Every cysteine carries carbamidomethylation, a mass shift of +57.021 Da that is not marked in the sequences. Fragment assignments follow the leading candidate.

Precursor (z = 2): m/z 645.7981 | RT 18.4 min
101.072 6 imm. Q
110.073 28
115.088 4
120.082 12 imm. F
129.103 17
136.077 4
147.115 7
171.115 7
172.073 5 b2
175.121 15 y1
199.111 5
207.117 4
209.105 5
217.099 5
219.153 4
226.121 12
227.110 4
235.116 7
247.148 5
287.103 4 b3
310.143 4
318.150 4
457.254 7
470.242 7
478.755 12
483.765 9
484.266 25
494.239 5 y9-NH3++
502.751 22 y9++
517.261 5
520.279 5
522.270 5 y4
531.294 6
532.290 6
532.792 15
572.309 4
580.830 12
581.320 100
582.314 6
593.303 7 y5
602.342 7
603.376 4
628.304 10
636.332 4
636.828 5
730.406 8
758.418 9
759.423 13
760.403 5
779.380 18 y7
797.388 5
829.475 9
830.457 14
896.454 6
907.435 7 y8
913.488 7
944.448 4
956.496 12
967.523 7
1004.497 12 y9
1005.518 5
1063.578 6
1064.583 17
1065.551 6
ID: GNDPQGEAEFAR
Confidence: confident
PTMs: none
Monoisotopic mass: 1289.5636 Da
Precursor error: +13.9 ppm
Matched intensity: 19%
Protein: Alpha-actinin-1 (ACTN1, P12814)
Protein's organism: Homo sapiens
Observed mass: 1289.582 Da

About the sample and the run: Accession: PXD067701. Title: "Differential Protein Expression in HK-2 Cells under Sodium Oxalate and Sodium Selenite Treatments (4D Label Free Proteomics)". Species: Homo sapiens. Recorded for this sample: strain: HK-2; material: cells. The proteins were cleaved with trypsin. Data were collected with HCD fragmentation on Q Exactive.